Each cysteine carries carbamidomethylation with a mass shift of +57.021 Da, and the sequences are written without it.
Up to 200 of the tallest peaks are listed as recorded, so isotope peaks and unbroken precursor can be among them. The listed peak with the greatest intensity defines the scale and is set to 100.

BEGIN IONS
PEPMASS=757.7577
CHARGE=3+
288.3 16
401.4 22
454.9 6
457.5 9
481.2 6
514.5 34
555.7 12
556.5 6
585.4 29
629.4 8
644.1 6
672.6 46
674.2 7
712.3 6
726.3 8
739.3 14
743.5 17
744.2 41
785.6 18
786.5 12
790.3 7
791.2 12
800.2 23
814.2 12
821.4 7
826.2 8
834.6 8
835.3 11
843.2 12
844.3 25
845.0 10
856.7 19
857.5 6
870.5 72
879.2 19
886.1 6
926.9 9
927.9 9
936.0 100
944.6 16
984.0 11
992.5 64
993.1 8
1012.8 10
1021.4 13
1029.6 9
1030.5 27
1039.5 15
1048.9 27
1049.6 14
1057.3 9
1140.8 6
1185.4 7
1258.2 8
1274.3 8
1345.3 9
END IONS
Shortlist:
- LVEDVSSLTLAESAALSALLLR (firm, 99%)
Molecular formula: C100H175N25O34
Calculated mass: 2270.2733 Da
Intensity explained: 60%
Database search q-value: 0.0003
Taxon: Oryza sativa
Precursor neutral mass: 2270.251 Da
Order not shown by the fragments: L1-V2, E3-T9, L10-E12, S13-A14, L21-R22
Matched peaks: 288.3: y2 | 401.4: y3 | 514.5: y4 | 585.4: y5 | 629.4: b12++ | 672.6: y6 | 744.2: b15++ | 785.6: y7 | 786.5: y7 13C | 844.3: b17++ | 856.7: y8 | 870.5: b18-H2O++ | 936.0: b19++ | 944.6: b9 | 992.5: b20++ | 1021.4: y20-H2O++ | 1029.6: a10 | 1030.5: y20++

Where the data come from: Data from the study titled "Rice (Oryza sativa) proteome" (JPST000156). The biological source of the sample is Oryza sativa. Recorded for this sample: material: undifferentiated cultured cells; extract: tryptic digest; fraction: IEF fraction 1. Digest: trypsin. Instrument of acquisition: LTQ Orbitrap. Expect fragment mass errors of up to 0.5 m/z.